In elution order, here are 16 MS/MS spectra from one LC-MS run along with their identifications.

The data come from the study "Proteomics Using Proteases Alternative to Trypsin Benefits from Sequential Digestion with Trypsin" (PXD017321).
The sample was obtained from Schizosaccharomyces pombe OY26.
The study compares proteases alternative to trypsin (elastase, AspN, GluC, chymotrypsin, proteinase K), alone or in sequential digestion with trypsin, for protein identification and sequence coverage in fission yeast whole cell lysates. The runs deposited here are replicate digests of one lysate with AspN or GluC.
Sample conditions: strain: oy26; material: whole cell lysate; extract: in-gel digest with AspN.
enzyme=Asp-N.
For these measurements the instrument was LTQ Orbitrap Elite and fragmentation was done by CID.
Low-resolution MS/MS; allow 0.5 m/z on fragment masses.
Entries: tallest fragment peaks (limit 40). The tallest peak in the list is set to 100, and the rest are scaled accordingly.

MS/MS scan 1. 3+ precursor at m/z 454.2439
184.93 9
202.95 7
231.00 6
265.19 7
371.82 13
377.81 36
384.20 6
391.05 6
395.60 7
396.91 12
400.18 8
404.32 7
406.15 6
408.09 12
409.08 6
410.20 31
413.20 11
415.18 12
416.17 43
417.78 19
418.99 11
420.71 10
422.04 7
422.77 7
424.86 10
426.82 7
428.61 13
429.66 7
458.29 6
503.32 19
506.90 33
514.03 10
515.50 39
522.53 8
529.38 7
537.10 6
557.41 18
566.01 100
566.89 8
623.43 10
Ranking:
1. DDTNTREILKR: 99%
Formula: C55H97N19O21; Explained intensity: 41%; Precursor neutral mass: 1359.710 Da
Ion assignments:
| m/z | ion |
|---|---|
| 231.00 | b2 |
| 377.81 | y9+++ |
| 416.17 | y3 |
| 458.29 | y7++ |
| 515.50 | y8++ |
| 529.38 | y4 |
| 566.01 | y9++ |
| 623.43 | y10++ |

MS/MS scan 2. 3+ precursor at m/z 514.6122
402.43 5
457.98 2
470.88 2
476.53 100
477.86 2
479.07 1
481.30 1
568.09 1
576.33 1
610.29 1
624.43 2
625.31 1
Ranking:
1. DPRQIEVKQRLC[Carbamidomethyl]: 90%
Formula: C64H112N22O20S; Explained intensity: 88%; Precursor neutral mass: 1540.815 Da
Ion assignments:
| m/z | ion |
|---|---|
| 402.43 | y6++ |
| 476.53 | y11+++ |

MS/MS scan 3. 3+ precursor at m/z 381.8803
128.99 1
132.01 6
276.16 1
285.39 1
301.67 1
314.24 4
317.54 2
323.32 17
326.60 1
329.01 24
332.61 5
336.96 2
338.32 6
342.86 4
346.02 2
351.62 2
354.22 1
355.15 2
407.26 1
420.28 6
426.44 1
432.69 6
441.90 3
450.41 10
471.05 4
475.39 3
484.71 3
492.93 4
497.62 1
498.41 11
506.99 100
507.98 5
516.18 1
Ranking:
1. DRHKFSQIL: 90%
Formula: C51H82N16O14; Explained intensity: 49%; Precursor neutral mass: 1142.619 Da
Ion assignments:
| m/z | ion |
|---|---|
| 132.01 | y1 |
| 342.86 | b5++ |
| 450.41 | b7++ |
| 506.99 | b8++ |

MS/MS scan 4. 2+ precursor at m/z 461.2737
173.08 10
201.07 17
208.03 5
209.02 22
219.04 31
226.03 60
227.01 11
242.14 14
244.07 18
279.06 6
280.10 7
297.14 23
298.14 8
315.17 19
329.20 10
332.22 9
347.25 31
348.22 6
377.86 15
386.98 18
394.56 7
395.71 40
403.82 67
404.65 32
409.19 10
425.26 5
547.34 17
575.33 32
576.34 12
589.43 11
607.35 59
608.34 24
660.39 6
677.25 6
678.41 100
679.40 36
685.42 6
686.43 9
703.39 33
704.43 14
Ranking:
1. DKAFIKSL: 99%
Formula: C43H72N10O12; Explained intensity: 77%; Precursor neutral mass: 920.533 Da
Ion assignments:
| m/z | ion |
|---|---|
| 201.07 | y2-H2O |
| 219.04 | y2 |
| 226.03 | b2-H2O |
| 244.07 | b2 |
| 297.14 | b3-H2O |
| 315.17 | b3 |
| 329.20 | y3-H2O |
| 347.25 | y3 |
| 395.71 | b7++ |
| 403.82 | y7++ |
| 547.34 | a5 |
| 575.33 | b5 |
| 576.34 | b5 M+1 |
| 607.35 | y5 |
| 608.34 | y5 M+1 |
| 660.39 | y6-H2O |
| 678.41 | y6 |
| 679.40 | y6 M+1 |
| 685.42 | b6-H2O |
| 686.43 | b6-NH3 |
| 703.39 | b6 |
| 704.43 | b6 M+1 |

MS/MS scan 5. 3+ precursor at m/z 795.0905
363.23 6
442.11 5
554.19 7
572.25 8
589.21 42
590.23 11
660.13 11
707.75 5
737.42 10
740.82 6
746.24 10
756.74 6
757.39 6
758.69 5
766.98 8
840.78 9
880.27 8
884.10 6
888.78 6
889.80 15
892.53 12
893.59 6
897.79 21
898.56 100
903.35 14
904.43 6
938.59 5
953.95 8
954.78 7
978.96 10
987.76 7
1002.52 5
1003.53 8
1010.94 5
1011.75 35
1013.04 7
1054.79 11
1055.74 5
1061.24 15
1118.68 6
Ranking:
1. DFVDGKLQPKIKSQPIPESQE: 90%
Formula: C106H171N27O35; Explained intensity: 43%; Precursor neutral mass: 2382.250 Da
Ion assignments:
| m/z | ion |
|---|---|
| 363.23 | y3 |
| 572.25 | y5-NH3 or y10++ |
| 589.21 | y5 |
| 590.23 | y5 M+1 |
| 740.82 | y13++ |
| 746.24 | b20+++ |
| 757.39 | b7-H2O |
| 897.79 | b16++ |
| 903.35 | b8 |
| 904.43 | b8 M+1 |
| 953.95 | y17++ |
| 1011.75 | y18++ |
| 1054.79 | b19++ |
| 1061.24 | y19++ |
| 1118.68 | b20++ |

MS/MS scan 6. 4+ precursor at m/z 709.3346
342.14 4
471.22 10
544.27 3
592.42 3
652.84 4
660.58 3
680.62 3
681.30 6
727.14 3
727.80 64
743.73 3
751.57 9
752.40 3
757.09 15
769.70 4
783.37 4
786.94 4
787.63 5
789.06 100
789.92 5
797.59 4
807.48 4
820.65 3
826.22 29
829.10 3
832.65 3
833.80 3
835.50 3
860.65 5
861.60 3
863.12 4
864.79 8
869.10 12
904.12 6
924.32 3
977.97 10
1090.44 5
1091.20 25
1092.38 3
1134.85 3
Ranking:
1. DPEEPSPEFSFAGAKSTYGKEELYR: 90%
Formula: C127H184N30O44; Explained intensity: 64%; Precursor neutral mass: 2833.309 Da
Ion assignments:
| m/z | ion |
|---|---|
| 342.14 | b3 |
| 471.22 | b4 |
| 727.80 | y19+++ |
| 751.57 | y13++ |
| 789.06 | y21+++ |
| 826.22 | y22-NH3+++ or y22-H2O+++ |
| 860.65 | y15++ |
| 869.10 | y23-H2O+++ or y23-NH3+++ |
| 904.12 | y16++ |
| 977.97 | y17++ |
| 1090.44 | y19++ |

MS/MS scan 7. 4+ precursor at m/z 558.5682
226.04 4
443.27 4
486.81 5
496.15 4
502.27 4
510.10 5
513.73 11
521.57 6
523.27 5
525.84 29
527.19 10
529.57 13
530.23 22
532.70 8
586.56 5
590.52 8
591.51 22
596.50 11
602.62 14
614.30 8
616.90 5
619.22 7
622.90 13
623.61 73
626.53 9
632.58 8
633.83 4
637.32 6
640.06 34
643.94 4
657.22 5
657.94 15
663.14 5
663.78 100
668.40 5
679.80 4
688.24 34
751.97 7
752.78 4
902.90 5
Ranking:
1. DKALETAKEYGIRNILALRG: 99%
Formula: C98H167N29O30; Explained intensity: 50%; Precursor neutral mass: 2230.244 Da
Ion assignments:
| m/z | ion |
|---|---|
| 226.04 | b2-H2O |
| 513.73 | y9++ |
| 529.57 | y5 |
| 623.61 | y11++ |
| 640.06 | y17+++ |
| 663.78 | y18+++ |
| 688.24 | y12++ |
| 751.97 | y13++ |

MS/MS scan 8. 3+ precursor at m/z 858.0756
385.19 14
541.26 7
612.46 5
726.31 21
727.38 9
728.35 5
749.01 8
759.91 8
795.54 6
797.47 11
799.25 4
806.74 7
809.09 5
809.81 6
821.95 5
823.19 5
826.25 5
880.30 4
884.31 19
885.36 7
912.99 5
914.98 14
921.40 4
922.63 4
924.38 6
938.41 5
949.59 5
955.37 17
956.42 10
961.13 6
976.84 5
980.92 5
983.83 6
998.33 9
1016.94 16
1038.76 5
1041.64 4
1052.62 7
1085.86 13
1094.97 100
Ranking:
1. DDC[Carbamidomethyl]TQELVDWGKAVASANARPPTA: 90%
Formula: C108H170N32O39S; Explained intensity: 71%; Precursor neutral mass: 2571.205 Da
Ion assignments:
| m/z | ion |
|---|---|
| 385.19 | y4 |
| 541.26 | y5 |
| 612.46 | y6 |
| 726.31 | y7 |
| 727.38 | y7 M+1 |
| 759.91 | b13++ |
| 797.47 | y8 |
| 884.31 | y9 |
| 885.36 | y9 M+1 |
| 914.98 | b17-H2O++ |
| 938.41 | y10-NH3 |
| 955.37 | y10 |
| 956.42 | y10 M+1 |
| 961.13 | b8 |
| 980.92 | b18++ |
| 1016.94 | b19++ |
| 1085.86 | b20-H2O++ or b20-NH3++ |
| 1094.97 | b20++ |

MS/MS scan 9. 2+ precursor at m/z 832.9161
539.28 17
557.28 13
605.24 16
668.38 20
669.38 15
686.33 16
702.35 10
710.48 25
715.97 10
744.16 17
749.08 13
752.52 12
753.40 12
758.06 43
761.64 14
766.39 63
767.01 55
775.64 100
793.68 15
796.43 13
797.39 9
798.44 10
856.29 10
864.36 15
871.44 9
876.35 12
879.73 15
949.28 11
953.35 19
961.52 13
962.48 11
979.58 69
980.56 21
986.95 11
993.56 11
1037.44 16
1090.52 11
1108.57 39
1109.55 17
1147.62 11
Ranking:
1. DLNTLEPHLNGPFTP: 90%
Formula: C75H113N19O24; Explained intensity: 41%; Precursor neutral mass: 1663.818 Da
Ion assignments:
| m/z | ion |
|---|---|
| 539.28 | b5-H2O |
| 557.28 | b5 |
| 668.38 | b6-H2O |
| 686.33 | b6 |
| 775.64 | y14++ or b14++ |
| 961.52 | y9-H2O |
| 979.58 | y9 |
| 980.56 | y9 M+1 |
| 1090.52 | y10-H2O |
| 1108.57 | y10 |
| 1109.55 | y10 M+1 |
| 1147.62 | b10 |

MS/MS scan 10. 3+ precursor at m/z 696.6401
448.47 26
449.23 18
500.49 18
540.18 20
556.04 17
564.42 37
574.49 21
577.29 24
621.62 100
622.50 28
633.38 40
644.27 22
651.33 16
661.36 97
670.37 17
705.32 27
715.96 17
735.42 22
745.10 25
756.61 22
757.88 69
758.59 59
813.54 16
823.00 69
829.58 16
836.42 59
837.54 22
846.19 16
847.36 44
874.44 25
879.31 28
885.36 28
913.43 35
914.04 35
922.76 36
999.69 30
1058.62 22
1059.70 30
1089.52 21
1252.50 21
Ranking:
1. DESLEC[Carbamidomethyl]INQYMQEKGPF: 99%
Formula: C89H134N22O32S2; Explained intensity: 47%; Precursor neutral mass: 2086.898 Da
Ion assignments:
| m/z | ion |
|---|---|
| 500.49 | y8++ |
| 564.42 | y9++ |
| 577.29 | y5 |
| 621.62 | y10++ |
| 705.32 | y6 |
| 756.61 | b12++ |
| 757.88 | y12++ |
| 813.54 | y13-H2O++ |
| 836.42 | y7 |
| 837.54 | y7 M+1 |
| 847.36 | b7 |
| 879.31 | y14++ |
| 885.36 | b14++ |
| 913.43 | b15++ |
| 922.76 | y15++ |
| 1089.52 | b9 |
| 1252.50 | b10 |

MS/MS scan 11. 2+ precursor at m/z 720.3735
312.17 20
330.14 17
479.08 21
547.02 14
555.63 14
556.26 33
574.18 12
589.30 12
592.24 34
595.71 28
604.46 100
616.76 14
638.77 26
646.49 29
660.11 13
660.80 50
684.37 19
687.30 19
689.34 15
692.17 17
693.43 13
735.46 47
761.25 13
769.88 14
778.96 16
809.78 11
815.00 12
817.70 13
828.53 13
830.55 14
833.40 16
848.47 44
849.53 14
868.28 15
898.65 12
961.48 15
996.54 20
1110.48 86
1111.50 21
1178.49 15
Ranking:
1. DSFEILKYNPLT: 99%
Formula: C67H102N14O21; Explained intensity: 63%; Precursor neutral mass: 1438.732 Da
Ion assignments:
| m/z | ion |
|---|---|
| 312.17 | y3-H2O |
| 330.14 | y3 |
| 479.08 | b4 |
| 556.26 | b9++ |
| 574.18 | b5-H2O |
| 589.30 | y5-H2O |
| 592.24 | b5 |
| 604.46 | b10++ |
| 660.80 | b11++ |
| 687.30 | b6-H2O |
| 735.46 | y6 |
| 833.40 | b7 |
| 848.47 | y7 |
| 849.53 | y7 M+1 |
| 961.48 | y8 |
| 996.54 | b8 |
| 1110.48 | b9 |
| 1111.50 | b9 M+1 |

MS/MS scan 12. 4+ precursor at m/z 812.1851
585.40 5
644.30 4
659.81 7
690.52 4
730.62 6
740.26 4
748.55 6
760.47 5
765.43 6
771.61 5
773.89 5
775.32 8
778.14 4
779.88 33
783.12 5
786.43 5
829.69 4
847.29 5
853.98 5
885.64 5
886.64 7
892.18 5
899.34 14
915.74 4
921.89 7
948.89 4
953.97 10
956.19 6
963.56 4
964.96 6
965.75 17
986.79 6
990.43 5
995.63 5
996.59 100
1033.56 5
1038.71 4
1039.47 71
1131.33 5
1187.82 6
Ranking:
1. DKIQVAKGPSLGTNFTLASPYAILAHYQEL: 90%
Formula: C149H233N37O44; Explained intensity: 3%; Precursor neutral mass: 3244.711 Da
Ion assignments:
| m/z | ion |
|---|---|
| 760.47 | y6 |
| 765.43 | b7-H2O |

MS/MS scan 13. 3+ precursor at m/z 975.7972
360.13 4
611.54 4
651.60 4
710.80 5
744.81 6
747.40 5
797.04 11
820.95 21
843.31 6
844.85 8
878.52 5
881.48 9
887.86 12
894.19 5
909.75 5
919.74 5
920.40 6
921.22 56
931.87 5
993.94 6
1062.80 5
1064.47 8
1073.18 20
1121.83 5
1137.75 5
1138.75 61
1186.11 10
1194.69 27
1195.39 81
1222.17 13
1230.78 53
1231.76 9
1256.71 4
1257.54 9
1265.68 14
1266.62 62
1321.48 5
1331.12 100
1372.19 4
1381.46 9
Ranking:
1. DLSWYVNKTDSEPFRFGTMIAAETF: 90%
Formula: C134H193N31O41S; Explained intensity: 20%; Precursor neutral mass: 2924.370 Da
Ion assignments:
| m/z | ion |
|---|---|
| 710.80 | b12-H2O++ |
| 797.04 | b20+++ |
| 843.31 | y15-H2O++ |
| 878.52 | b7 |
| 881.48 | b23-H2O+++ or b23-NH3+++ |
| 921.22 | b24+++ |
| 1194.69 | b20++ |
| 1256.71 | b22-H2O++ |
| 1265.68 | b22++ |

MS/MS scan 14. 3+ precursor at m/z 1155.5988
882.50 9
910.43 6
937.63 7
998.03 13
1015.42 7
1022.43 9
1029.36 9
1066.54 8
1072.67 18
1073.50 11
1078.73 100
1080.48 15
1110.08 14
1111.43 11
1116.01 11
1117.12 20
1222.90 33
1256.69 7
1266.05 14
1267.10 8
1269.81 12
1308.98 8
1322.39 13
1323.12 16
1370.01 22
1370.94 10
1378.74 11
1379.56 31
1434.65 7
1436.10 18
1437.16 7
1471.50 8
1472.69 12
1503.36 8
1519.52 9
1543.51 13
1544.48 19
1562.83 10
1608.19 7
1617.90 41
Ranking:
1. DLLSGLESLSLKTNPKSEQC[Carbamidomethyl]LESLLNSQFIT: 90%
Formula: C150H250N38O53S; Explained intensity: 19%; Precursor neutral mass: 3463.775 Da
Ion assignments:
| m/z | ion |
|---|---|
| 910.43 | b9-H2O |
| 1015.42 | b10 |
| 1022.43 | y9 |
| 1029.36 | b28+++ |
| 1116.01 | b30+++ |
| 1256.69 | b12 |
| 1266.05 | b23++ |
| 1322.39 | b24++ |
| 1378.74 | b25++ |
| 1436.10 | b26++ |
| 1543.51 | b28++ |

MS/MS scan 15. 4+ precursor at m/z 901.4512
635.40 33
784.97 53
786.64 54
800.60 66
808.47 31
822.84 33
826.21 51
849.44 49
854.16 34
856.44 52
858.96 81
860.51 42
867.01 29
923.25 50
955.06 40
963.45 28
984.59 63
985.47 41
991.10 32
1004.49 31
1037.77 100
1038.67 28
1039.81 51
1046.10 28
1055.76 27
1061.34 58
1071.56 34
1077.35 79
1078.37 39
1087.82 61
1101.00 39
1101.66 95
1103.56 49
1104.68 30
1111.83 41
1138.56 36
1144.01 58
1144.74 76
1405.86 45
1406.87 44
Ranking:
1. [Acetyl]-MEANFQQAVKKLVNDFEYPTESLREAVKEF: 99%
Formula: C162H248N40O51S; Explained intensity: 25%; Precursor neutral mass: 3601.776 Da
Ion assignments:
| m/z | ion |
|---|---|
| 923.25 | y15++ |
| 1037.77 | y17++ |
| 1061.34 | b9 |
| 1077.35 | y27+++ |
| 1101.00 | y28+++ |
| 1144.01 | y19++ or y29+++ |
| 1405.86 | y12 |
| 1406.87 | y12 M+1 |

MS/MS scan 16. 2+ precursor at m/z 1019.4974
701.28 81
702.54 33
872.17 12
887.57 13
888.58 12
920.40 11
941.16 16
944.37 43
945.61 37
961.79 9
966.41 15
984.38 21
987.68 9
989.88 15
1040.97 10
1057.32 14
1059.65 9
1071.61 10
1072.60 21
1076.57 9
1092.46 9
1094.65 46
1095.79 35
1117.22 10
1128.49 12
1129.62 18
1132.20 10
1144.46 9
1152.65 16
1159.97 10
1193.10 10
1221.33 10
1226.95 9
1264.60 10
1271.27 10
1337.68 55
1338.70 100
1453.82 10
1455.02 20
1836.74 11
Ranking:
1. DLIDQPVEAIGWPLC[Carbamidomethyl]QPS: 90%
Formula: C91H140N22O29S; Explained intensity: 35%; Precursor neutral mass: 2036.980 Da
Ion assignments:
| m/z | ion |
|---|---|
| 701.28 | y6 |
| 944.37 | y8 |
| 1076.57 | b10-H2O |
| 1094.65 | b10 |
| 1095.79 | b10 M+1 |
| 1128.49 | y10 |
| 1337.68 | b12 |
| 1453.82 | y13 |